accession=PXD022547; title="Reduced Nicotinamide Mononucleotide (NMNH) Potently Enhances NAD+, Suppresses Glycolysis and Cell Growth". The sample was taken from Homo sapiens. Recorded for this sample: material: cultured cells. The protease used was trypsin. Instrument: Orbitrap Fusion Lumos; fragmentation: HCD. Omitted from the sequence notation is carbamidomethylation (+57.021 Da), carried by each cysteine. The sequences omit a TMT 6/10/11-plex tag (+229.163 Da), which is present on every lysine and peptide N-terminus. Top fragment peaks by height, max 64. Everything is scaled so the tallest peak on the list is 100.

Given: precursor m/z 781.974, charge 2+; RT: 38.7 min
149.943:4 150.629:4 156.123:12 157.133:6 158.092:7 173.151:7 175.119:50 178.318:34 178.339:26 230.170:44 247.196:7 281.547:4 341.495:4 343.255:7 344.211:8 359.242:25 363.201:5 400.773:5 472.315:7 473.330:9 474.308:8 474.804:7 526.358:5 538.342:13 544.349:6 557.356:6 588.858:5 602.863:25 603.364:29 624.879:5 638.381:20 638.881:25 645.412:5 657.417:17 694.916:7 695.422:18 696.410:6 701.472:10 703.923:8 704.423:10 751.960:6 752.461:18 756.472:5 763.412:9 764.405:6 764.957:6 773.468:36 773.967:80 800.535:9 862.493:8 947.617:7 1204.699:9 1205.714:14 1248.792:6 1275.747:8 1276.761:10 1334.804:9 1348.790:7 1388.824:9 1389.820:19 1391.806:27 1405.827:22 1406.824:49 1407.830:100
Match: NKVFQEALR
Confidence in the match: 0.99
PTMs: only the fixed ones | Matched intensity: 38% | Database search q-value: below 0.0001 | Protein: Protein unc-45 homolog A (UNC45A, Q9H3U1) | Residues the ladder does not order: none
Fragment ions: 175.12 -> y1, 230.17 -> intact tag, 773.47 -> prec-NH3 2+, 603.36 -> b6 2+ isotope, 638.88 -> b7 2+ isotope, 359.24 -> y3, 602.86 -> b6 2+, 638.38 -> b7 2+, 538.34 -> b5 2+, 1276.76 -> b7 isotope, 701.47 -> b2, 1204.70 -> b6, 763.41 -> y6, 1388.82 -> b8, 800.54 -> b3, 474.31 -> b4 2+, 862.49 -> y7, 1275.75 -> b7, 344.21 -> b1, 947.62 -> b4, 694.92 -> b8 2+, 158.09 -> y1-NH3